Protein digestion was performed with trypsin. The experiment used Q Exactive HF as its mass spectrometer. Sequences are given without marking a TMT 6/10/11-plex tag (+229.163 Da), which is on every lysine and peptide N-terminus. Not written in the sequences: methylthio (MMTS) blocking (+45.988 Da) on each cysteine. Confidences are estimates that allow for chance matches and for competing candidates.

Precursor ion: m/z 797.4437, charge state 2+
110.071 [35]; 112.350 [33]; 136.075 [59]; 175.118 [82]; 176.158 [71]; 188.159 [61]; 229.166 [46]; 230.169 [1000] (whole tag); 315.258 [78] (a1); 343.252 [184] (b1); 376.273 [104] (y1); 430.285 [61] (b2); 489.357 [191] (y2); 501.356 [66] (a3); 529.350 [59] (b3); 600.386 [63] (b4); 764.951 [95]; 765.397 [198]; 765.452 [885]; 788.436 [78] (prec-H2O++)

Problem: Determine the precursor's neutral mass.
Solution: 1592.873 Da, obtained as 2 × (m/z − 1.00728).

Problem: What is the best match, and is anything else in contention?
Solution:
1) LSVANM[Oxidation]EDLK	confident, 99%

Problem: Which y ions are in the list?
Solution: y1 and y2.

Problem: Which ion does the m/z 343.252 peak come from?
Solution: mz=343.252; ion=b1; description=the first residue (L), charge 1+

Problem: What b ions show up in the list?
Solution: b1, b2, b3 and b4.

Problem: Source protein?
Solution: Diacylglycerol lipase-beta (Daglb, P0C1S9, Rattus norvegicus), residues 500 to 509.